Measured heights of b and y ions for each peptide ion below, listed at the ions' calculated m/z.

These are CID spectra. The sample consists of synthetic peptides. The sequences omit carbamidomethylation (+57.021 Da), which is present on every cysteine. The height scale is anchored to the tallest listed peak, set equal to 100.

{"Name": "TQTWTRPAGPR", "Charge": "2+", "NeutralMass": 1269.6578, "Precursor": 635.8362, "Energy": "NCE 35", "msms": [[230.114,20,"b2"],[272.172,4,"y2"],[327.196,1,"y6²⁺"],[329.193,7,"y3"],[331.161,12,"b3"],[377.720,4,"y7²⁺"],[400.230,4,"y4"],[436.225,1,"b7²⁺"],[470.759,15,"y8²⁺"],[471.743,5,"b8²⁺"],[497.283,100,"y5"],[500.254,7,"b9²⁺"],[517.241,4,"b4"],[521.283,17,"y9²⁺"],[548.780,4,"b10²⁺"],[585.312,16,"y10²⁺"],[618.288,56,"b5"],[653.384,4,"y6"],[754.432,6,"y7"],[774.389,47,"b6"],[940.511,2,"y8"],[942.479,10,"b8"],[999.501,15,"b9"],[1041.559,5,"y9"],[1096.553,14,"b10"]]}

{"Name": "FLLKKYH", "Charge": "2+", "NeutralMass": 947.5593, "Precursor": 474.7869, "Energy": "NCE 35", "msms": [[156.077,17,"y1"],[261.160,44,"b2"],[288.169,2,"y4²⁺"],[319.140,14,"y2"],[344.711,38,"y5²⁺"],[374.244,9,"b3"],[397.252,2,"b6²⁺"],[401.253,29,"y6²⁺"],[447.235,27,"y3"],[502.339,4,"b4"],[575.330,48,"y4"],[630.434,10,"b5"],[688.414,100,"y5"],[793.497,19,"b6"],[801.498,3,"y6"]]}

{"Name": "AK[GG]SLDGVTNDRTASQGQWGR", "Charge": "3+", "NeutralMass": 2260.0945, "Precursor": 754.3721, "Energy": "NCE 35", "msms": [[314.182,11,"b2"],[315.166,2,"b5²⁺"],[401.214,6,"b3"],[514.298,2,"b4"],[573.792,15,"y10²⁺"],[603.300,2,"y5"],[629.325,7,"b5"],[631.305,4,"y11²⁺"],[686.347,2,"b6"],[688.327,6,"y12²⁺"],[722.363,4,"b13²⁺"],[731.358,7,"y6"],[738.851,11,"y13²⁺"],[785.415,4,"b7"],[788.385,5,"y14²⁺"],[816.896,29,"y15²⁺"],[829.908,2,"b15²⁺"],[874.409,21,"y16²⁺"],[886.463,1,"b8"],[889.427,1,"y8"],[922.448,5,"b17²⁺"],[930.951,21,"y17²⁺"],[974.467,100,"y18²⁺"],[990.475,1,"y9"],[1115.533,1,"b10"],[1146.576,1,"y10"]]}

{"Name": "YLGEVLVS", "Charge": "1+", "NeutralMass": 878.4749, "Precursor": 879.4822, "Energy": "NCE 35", "msms": [[463.219,4,"b4"],[546.313,1,"y5"],[562.287,12,"b5"],[675.371,45,"b6"],[774.440,100,"b7"]]}

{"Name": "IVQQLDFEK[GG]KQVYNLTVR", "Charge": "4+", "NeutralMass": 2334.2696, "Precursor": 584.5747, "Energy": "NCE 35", "msms": [[213.160,8,"b2"],[341.218,2,"b3"],[375.235,8,"y3"],[383.216,1,"y6²⁺"],[454.933,1,"y10³⁺"],[469.277,2,"b4"],[488.319,5,"y4"],[496.780,1,"y8²⁺"],[497.947,2,"y11³⁺"],[546.970,16,"y12³⁺"],[560.827,3,"y9²⁺"],[602.362,8,"y5"],[616.660,1,"b14³⁺"],[623.007,6,"y14³⁺"],[654.355,5,"b15³⁺"],[665.693,11,"y15³⁺"],[672.370,2,"b10²⁺"],[681.896,6,"y10²⁺"],[688.037,2,"b16³⁺"],[697.388,14,"b6"],[708.380,100,"y16³⁺"],[736.399,3,"b11²⁺"],[741.402,30,"y17³⁺"],[746.418,1,"y11²⁺"],[765.425,6,"y6"],[785.933,1,"b12²⁺"],[819.952,4,"y12²⁺"],[844.456,1,"b7"],[864.494,1,"y7"],[867.465,2,"b13²⁺"],[877.465,2,"y13²⁺"],[934.007,2,"y14²⁺"],[998.037,2,"y15²⁺"]]}

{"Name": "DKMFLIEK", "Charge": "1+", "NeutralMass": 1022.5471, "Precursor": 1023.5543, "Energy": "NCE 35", "msms": [[375.170,3,"b3"],[389.239,4,"y3"],[502.324,13,"y4"],[522.238,7,"b4"],[635.322,33,"b5"],[649.392,17,"y5"],[748.406,100,"b6"],[780.432,20,"y6"],[877.449,65,"b7"],[908.527,55,"y7"]]}

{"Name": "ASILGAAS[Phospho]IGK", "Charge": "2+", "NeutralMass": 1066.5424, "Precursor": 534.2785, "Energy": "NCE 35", "msms": [[204.134,11,"y2"],[272.160,21,"b3"],[317.218,6,"y3"],[385.245,36,"b4"],[398.702,3,"y8²⁺"],[442.266,8,"b5"],[455.244,22,"y9²⁺"],[484.217,32,"y4"],[498.760,4,"y10²⁺"],[513.303,10,"b6"],[555.254,13,"y5"],[584.340,7,"b7"],[626.291,16,"y6"],[683.312,100,"y7"],[751.339,2,"b8"],[796.396,31,"y8"],[864.423,3,"b9"],[909.481,4,"y9"],[921.444,2,"b10"]]}

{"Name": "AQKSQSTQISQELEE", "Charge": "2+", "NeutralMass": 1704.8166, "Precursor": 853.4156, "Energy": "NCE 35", "msms": [[277.103,2,"y2"],[328.198,3,"b3"],[390.187,3,"y3"],[415.230,2,"b4"],[430.217,3,"b8²⁺"],[519.230,5,"y4"],[530.275,2,"b10²⁺"],[543.289,11,"b5"],[594.304,3,"b11²⁺"],[630.321,9,"b6"],[647.288,6,"y5"],[658.826,8,"b12²⁺"],[715.368,19,"b13²⁺"],[731.368,14,"b7"],[734.320,25,"y6"],[753.868,10,"y13²⁺"],[779.889,100,"b14²⁺"],[817.897,10,"y14²⁺"],[859.427,2,"b8"],[972.511,48,"b9"],[975.463,11,"y8"],[1059.543,9,"b10"],[1076.511,6,"y9"],[1163.543,7,"y10"],[1187.601,10,"b11"],[1291.601,2,"y11"],[1316.644,8,"b12"],[1378.633,8,"y12"],[1429.728,10,"b13"],[1506.728,3,"y13"]]}

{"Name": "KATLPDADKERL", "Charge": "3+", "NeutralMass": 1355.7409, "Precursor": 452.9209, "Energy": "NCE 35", "msms": [[200.139,2,"b2"],[273.174,20,"y4²⁺"],[288.203,4,"y2"],[301.187,2,"b3"],[330.687,6,"y5²⁺"],[366.206,95,"y6²⁺"],[414.271,5,"b4"],[417.246,12,"y3"],[423.719,1,"y7²⁺"],[472.246,63,"y8²⁺"],[511.324,2,"b5"],[528.788,17,"y9²⁺"],[535.280,1,"b10²⁺"],[545.341,10,"y4"],[579.312,52,"y10²⁺"],[613.330,1,"b11²⁺"],[614.830,100,"y11²⁺"],[626.351,26,"b6"],[660.367,6,"y5"],[731.405,2,"y6"],[812.415,5,"b8"],[846.432,2,"y7"],[943.484,11,"y8"]]}

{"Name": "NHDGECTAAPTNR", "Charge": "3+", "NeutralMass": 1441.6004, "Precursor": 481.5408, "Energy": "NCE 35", "msms": [[175.119,2,"y1"],[244.135,22,"y4²⁺"],[279.653,14,"y5²⁺"],[289.162,1,"y2"],[315.172,3,"y6²⁺"],[357.119,4,"b6²⁺"],[365.696,2,"y7²⁺"],[390.210,6,"y3"],[407.643,8,"b7²⁺"],[424.158,34,"b4"],[443.161,60,"b8²⁺"],[445.711,100,"y8²⁺"],[487.262,69,"y4"],[527.206,2,"b10²⁺"],[553.200,2,"b5"],[558.299,32,"y5"],[577.730,1,"b11²⁺"],[596.257,4,"y11²⁺"],[629.337,6,"y6"],[634.752,2,"b12²⁺"],[664.786,1,"y12²⁺"],[713.231,2,"b6"],[730.384,2,"y7"],[814.278,2,"b7"],[885.316,5,"b8"],[956.353,6,"b9"]]}

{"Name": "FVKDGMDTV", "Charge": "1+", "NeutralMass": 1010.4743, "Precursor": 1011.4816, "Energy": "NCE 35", "msms": [[375.239,6,"b3"],[490.266,23,"b4"],[522.223,3,"y5"],[547.287,48,"b5"],[637.250,6,"y6"],[678.328,41,"b6"],[765.345,97,"y7"],[793.355,100,"b7"],[864.413,6,"y8"],[894.403,58,"b8"]]}

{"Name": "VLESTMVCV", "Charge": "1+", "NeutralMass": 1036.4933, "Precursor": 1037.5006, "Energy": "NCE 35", "msms": [[342.202,4,"b3"],[377.185,2,"y3"],[429.234,3,"b4"],[508.226,4,"y4"],[530.282,15,"b5"],[609.273,4,"y5"],[661.323,45,"b6"],[696.305,9,"y6"],[760.391,100,"b7"],[825.348,9,"y7"],[920.422,43,"b8"]]}